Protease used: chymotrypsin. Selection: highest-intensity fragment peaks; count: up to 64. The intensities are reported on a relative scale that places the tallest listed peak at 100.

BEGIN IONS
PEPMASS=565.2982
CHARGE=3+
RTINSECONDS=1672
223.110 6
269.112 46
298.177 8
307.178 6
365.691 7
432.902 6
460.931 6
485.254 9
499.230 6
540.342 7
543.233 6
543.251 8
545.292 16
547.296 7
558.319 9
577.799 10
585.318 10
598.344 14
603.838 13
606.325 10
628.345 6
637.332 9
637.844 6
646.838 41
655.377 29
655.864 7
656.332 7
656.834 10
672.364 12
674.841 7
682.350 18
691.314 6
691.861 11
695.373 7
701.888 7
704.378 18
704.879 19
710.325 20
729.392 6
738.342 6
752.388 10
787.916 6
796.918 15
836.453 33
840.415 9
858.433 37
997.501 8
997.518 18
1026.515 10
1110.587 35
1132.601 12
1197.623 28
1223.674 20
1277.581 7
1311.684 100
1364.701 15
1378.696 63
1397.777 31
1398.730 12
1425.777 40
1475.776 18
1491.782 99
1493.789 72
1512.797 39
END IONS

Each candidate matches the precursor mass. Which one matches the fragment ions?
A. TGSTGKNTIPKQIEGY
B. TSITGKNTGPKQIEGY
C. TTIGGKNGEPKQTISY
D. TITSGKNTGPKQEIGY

(C)

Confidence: secure, 99%
Marked peaks: [(1491.782, "y14+"), (1378.696, "y13+"), (269.112, "y2+"), (1425.777, "b14+"), (1512.797, "b15+"), (858.433, "b9+"), (836.453, "y7+"), (1397.777, "a14+"), (655.377, "int PKQTIS"), (704.879, "b14-NH3++"), (704.378, "b14-H2O++"), (796.918, "y15++"), (672.364, "b7+"), (656.834, "b13++"), (606.325, "b12++"), (558.319, "b6+"), (840.415, "b9-H2O+"), (298.177, "b3-H2O+"), (729.392, "b8+"), (787.916, "y15-H2O++")]